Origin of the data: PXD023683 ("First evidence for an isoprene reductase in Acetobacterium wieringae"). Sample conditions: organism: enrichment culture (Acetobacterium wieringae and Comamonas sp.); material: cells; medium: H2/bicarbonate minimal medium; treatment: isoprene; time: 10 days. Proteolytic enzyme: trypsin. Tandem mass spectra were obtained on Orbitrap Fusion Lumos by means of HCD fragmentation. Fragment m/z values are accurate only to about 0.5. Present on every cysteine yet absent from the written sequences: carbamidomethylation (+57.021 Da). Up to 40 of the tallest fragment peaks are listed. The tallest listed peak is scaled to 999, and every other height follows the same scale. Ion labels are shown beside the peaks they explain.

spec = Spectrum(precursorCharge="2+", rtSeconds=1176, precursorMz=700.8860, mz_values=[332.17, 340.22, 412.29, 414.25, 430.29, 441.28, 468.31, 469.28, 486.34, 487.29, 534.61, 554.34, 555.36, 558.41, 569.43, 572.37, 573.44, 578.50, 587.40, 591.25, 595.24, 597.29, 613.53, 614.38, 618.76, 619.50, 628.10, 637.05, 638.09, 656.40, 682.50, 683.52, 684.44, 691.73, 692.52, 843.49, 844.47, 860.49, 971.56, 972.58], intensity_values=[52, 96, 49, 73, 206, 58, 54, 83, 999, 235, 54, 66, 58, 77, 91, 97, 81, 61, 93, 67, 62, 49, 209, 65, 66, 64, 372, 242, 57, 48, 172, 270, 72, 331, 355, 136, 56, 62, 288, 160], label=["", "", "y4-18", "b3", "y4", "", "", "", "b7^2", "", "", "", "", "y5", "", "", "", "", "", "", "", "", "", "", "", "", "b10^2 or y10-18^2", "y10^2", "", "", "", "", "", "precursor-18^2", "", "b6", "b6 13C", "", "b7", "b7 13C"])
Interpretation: KREHYEKPSVK (prob. 98%)
Error: +0.2 ppm; Explained intensity: 52%